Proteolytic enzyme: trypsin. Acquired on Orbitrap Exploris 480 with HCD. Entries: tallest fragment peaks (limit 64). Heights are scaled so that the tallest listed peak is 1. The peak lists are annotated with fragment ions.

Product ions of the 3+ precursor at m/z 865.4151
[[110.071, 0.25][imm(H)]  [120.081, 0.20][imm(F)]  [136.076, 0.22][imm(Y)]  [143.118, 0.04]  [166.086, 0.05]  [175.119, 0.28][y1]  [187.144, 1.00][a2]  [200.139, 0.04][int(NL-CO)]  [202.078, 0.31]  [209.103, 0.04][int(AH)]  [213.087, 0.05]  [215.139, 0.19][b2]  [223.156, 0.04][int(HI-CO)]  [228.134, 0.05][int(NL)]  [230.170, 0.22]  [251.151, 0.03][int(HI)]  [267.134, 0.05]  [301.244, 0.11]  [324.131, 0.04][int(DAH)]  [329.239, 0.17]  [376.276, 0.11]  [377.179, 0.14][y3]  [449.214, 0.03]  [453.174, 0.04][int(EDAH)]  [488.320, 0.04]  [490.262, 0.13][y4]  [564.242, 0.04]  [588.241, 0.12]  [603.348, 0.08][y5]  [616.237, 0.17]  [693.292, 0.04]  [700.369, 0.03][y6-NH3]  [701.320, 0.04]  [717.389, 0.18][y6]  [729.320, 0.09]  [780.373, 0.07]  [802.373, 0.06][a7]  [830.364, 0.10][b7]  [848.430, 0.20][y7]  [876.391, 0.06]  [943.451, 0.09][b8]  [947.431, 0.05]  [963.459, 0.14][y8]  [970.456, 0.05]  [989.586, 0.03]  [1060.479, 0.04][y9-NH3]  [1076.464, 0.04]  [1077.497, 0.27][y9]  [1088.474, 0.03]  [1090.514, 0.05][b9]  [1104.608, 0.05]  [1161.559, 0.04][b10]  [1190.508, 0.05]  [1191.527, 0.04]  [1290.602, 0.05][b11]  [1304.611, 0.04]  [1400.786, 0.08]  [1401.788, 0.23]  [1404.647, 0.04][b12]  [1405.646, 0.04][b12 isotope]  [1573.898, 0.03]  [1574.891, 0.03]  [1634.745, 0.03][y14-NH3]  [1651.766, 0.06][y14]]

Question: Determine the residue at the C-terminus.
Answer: Arginine, R.

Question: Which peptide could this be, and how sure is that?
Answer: TIYEDAHIFAENLNDMNLLSDR
Confidence: confident, 99%

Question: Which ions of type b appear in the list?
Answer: b2, b7, b8, b9, b10, b11 and b12.

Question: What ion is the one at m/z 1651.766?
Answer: The ion at m/z 1651.766 is y14, corresponding to the last 14 residues (FAENLNDMNLLSDR), charge 1+.

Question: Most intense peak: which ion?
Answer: At m/z 187.144 the ion is a2, which denotes the first 2 residues (TI), charge 1+, minus CO.